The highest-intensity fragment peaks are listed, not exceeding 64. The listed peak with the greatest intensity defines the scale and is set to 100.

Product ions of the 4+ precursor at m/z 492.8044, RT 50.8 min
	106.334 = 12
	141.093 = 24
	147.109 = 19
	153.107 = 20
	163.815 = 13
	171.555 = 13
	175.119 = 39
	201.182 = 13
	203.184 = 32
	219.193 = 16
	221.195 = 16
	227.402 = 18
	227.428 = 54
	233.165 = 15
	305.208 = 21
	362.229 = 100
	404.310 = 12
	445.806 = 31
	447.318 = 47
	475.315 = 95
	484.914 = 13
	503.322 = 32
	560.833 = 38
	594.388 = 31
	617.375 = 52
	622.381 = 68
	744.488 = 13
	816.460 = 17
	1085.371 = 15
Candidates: {"[iTRAQ8plex]-GLFIIDDK[iTRAQ8plex]GILR": "firm, 99%"}
Molecular formula: C77[13C]14H154N22[15N]2O23
Calculated monoisotopic mass: 1967.2029 Da
Precursor mass error: -7.3 ppm
Bond coverage: 8 of 11
Residues the ladder does not order: K8-L11
What each peak is:
	106.334 = 12 [n/a]
	141.093 = 24 [n/a]
	147.109 = 19 [n/a]
	153.107 = 20 [n/a]
	163.815 = 13 [n/a]
	171.555 = 13 [n/a]
	175.119 = 39 [y1]
	201.182 = 13 [n/a]
	203.184 = 32 [n/a]
	219.193 = 16 [n/a]
	221.195 = 16 [n/a]
	227.402 = 18 [n/a]
	227.428 = 54 [n/a]
	233.165 = 15 [n/a]
	305.208 = 21 [n/a]
	362.229 = 100 [b1]
	404.310 = 12 [n/a]
	445.806 = 31 [y5++]
	447.318 = 47 [a2]
	475.315 = 95 [b2]
	484.914 = 13 [n/a]
	503.322 = 32 [y6++]
	560.833 = 38 [y7++]
	594.388 = 31 [a3]
	617.375 = 52 [y8++]
	622.381 = 68 [b3]
	744.488 = 13 [n/a]
	816.460 = 17 [n/a]
	1085.371 = 15 [n/a]

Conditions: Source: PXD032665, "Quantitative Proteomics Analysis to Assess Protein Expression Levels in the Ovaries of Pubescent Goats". Sample: Capra hircus. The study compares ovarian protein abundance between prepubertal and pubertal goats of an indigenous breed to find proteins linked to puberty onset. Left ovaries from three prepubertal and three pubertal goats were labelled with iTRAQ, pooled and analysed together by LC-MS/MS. Conditions of this sample: strain: Anhui white goat; material: ovary; itraq mix: prepubertal and pubertal ovaries. The protease used was trypsin. Note that the instrument was Q Exactive HF.